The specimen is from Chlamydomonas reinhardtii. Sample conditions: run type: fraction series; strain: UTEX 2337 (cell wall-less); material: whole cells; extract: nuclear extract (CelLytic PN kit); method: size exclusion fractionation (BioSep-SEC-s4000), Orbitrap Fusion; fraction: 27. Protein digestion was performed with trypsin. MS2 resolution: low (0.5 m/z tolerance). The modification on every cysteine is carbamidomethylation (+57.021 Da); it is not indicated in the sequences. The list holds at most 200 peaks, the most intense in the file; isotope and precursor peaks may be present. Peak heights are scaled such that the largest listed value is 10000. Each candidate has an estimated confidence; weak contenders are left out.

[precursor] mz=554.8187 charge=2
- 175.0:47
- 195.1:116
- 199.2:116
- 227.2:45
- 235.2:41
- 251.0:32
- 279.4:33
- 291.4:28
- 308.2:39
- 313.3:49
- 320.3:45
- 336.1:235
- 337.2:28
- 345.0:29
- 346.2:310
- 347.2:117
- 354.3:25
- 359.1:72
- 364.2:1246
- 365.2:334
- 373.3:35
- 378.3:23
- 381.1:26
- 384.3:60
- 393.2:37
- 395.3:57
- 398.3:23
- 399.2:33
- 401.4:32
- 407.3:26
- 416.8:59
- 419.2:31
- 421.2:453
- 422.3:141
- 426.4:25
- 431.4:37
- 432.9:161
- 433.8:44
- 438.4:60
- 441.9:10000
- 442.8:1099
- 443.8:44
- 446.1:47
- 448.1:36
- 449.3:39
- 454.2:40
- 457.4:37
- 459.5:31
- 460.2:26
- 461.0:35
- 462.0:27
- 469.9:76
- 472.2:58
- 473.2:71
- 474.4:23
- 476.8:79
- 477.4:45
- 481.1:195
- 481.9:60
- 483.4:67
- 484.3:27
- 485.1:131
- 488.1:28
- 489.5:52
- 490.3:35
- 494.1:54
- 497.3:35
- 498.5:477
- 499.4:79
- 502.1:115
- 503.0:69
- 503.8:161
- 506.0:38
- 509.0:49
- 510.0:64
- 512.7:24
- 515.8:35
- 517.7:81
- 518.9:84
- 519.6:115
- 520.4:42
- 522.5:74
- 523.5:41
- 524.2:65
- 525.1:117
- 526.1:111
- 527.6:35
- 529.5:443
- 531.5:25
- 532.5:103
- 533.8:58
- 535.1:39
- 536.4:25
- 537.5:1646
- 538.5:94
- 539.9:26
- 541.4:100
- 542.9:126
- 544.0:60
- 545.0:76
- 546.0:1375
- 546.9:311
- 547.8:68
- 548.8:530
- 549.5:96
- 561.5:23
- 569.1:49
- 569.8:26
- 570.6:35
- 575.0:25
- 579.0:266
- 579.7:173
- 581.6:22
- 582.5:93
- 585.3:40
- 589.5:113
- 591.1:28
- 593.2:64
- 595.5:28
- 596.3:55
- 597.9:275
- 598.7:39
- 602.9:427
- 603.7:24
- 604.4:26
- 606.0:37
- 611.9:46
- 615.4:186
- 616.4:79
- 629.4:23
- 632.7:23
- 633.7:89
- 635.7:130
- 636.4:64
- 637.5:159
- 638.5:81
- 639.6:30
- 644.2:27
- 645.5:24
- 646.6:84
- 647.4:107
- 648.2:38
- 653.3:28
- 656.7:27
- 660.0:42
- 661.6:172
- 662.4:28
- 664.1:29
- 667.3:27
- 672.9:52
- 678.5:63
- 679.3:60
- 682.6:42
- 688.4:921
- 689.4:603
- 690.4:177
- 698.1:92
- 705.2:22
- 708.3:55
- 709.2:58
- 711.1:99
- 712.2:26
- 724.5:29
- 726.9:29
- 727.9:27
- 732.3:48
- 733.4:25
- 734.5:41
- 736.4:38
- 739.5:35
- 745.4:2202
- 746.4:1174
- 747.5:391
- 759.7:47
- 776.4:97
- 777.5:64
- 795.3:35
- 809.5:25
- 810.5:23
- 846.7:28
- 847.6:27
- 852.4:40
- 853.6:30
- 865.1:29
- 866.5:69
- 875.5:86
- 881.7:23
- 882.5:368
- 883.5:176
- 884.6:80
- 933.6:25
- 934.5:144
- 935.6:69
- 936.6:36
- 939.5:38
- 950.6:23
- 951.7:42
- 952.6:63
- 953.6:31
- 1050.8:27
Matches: {"LLHGPMTALR": "99%"}
Chemical formula: C49H85N15O12S; Monoisotopic mass: 1107.6223 Da; Share of listed intensity explained: 54%; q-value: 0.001; Observed mass: 1107.623 Da; Stretches of unproven order: P5-R10
Peak assignments:
mz,ion
688.4,y6
745.4,y7 +G
882.5,y8 +H
441.9,y8^2
498.5,y9^2 +L
364.2,b3 +LLH
421.2,b4 +G
346.2,b3-H2O
546.0,parent-H2O^2
365.2,b3 M+1
422.3,b4 M+1
746.4,y7 M+1
883.5,y8 M+1